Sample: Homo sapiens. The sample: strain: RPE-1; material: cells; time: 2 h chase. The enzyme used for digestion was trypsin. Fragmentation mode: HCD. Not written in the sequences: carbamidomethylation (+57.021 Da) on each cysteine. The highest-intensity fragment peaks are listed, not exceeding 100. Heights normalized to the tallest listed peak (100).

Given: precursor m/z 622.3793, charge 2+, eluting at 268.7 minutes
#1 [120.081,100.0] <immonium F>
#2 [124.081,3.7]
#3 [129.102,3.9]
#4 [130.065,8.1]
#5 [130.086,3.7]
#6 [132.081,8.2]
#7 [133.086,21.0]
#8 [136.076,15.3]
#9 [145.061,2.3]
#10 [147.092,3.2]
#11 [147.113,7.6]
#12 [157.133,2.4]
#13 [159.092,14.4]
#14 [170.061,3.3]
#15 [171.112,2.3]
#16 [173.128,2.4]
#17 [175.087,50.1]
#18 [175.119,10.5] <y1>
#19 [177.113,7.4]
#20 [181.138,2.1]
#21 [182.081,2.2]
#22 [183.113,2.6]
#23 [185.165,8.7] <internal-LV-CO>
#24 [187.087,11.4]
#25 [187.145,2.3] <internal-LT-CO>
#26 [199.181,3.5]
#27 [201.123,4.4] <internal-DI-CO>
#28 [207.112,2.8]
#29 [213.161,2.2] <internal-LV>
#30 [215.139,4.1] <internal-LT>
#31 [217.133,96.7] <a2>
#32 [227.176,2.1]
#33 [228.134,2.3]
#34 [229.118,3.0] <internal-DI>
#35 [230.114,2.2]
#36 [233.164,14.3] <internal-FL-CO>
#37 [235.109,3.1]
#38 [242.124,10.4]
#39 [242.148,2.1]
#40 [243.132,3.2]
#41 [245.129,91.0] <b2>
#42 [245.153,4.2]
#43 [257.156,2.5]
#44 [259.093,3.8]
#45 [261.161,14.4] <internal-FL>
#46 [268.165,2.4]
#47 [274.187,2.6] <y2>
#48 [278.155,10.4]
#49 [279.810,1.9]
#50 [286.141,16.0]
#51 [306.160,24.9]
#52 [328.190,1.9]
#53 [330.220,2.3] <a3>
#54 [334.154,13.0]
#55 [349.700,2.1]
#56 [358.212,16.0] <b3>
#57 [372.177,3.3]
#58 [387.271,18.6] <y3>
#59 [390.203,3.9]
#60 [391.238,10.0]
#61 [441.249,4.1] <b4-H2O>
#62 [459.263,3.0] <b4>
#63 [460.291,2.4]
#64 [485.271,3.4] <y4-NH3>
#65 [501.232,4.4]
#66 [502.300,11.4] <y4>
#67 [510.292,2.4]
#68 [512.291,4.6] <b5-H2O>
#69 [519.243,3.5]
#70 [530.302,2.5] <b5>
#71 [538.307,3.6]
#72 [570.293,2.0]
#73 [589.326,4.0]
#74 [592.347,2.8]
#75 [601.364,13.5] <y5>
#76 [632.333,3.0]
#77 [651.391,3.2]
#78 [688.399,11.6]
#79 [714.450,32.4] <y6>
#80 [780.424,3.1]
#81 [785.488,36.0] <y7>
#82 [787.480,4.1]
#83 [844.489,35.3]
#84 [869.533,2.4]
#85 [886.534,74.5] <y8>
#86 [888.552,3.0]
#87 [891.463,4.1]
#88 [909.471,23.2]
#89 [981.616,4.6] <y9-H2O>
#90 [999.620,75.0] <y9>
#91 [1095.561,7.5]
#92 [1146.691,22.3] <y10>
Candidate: PFLTALVDIVR
Estimated confidence: very high, 99%
Monoisotopic mass: 1242.7336 Da; Precursor error: +8.4 ppm; Protein: Fatty acid desaturase 3 (FADS3, Q9Y5Q0); Location: 419-429; Observed mass: 1242.744 Da; Residues whose order the peaks leave open: none